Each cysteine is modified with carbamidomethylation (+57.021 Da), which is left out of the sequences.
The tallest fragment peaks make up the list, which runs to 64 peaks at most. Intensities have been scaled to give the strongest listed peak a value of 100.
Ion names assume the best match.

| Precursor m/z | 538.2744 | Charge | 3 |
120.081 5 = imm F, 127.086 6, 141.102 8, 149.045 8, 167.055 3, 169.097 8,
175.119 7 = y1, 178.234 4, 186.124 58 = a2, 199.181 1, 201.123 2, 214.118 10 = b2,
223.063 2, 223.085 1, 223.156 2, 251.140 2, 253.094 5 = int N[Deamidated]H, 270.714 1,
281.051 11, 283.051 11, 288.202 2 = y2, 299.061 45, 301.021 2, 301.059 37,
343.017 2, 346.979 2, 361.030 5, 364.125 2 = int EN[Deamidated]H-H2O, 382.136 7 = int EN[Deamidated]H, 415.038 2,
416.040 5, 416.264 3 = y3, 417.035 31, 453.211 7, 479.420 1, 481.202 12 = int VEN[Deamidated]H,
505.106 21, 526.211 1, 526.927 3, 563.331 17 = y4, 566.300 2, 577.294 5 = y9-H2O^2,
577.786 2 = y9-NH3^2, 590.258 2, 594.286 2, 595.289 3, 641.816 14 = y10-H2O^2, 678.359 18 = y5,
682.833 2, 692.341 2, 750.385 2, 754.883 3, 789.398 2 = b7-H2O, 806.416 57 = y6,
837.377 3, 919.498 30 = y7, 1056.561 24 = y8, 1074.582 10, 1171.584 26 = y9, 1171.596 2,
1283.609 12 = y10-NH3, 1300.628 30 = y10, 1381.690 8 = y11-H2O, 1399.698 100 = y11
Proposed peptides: {"NVVEN[Deamidated]HIQDFQLR": 0.98}
Matched intensity: 63% | Bond coverage: 11 of 12 | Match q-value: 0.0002 | Residues whose order the peaks leave open: N1-V2

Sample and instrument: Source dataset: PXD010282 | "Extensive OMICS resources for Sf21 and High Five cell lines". Organisms in this study: Spodoptera frugiperda and Trichoplusia ni. Recorded for this sample: strain: High Five; material: cells; extract: tryptic peptides, high pH reversed-phase prefractionated; method: MaxQuant Andromeda peak list, HCD FTMS. Proteins were digested with trypsin. The peak lists were processed by MaxQuant, which moves fragments of known charge to their 1+ m/z.